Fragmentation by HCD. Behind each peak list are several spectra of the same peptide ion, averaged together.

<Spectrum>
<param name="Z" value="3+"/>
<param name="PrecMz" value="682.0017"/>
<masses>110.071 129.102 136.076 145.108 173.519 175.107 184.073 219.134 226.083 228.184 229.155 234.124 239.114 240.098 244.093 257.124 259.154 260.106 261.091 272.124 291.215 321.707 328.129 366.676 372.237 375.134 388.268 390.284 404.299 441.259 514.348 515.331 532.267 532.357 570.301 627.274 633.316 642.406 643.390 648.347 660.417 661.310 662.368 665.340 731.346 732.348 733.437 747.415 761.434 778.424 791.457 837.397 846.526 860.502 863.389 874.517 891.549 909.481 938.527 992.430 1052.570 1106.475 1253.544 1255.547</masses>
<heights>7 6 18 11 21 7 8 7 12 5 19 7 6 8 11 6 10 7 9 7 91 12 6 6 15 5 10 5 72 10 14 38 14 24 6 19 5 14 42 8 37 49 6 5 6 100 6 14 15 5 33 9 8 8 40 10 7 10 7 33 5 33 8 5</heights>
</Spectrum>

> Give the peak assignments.
145.108 = tag ion | 226.083 = int. EN-H2O | 244.093 = int. EN | 257.124 = int. QQ | 259.154 = b1 | 260.106 = int. MQ | 261.091 = int. ME | 291.215 = y1 | 372.237 = b2 | 375.134 = int. MEN | 404.299 = y2 | 514.348 = y3-H2O | 515.331 = y3-NH3 | 532.267 = b3 | 532.357 = y3 | 633.316 = a4 | 642.406 = y4-H2O | 643.390 = y4-NH3 | 660.417 = y4 | 661.310 = b4 | 732.348 = b5 | 791.457 = y5 | 863.389 = b6 | 938.527 = y6 | 992.430 = b7 | 1052.570 = y7 | 1106.475 = b8 | 1253.544 = b9

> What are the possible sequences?
1. [iTRAQ4plex]-NLC[Carbamidomethyl]EAMENFMQQLK[iTRAQ4plex], 99%

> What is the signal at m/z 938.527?
m/z 938.527, ion y6, the last 6 residues (FMQQLK), charge 1+.

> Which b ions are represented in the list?
b1, b2, b3, b4, b5, b6, b7, b8 and b9.

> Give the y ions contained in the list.
y1, y2, y3, y4, y5, y6 and y7.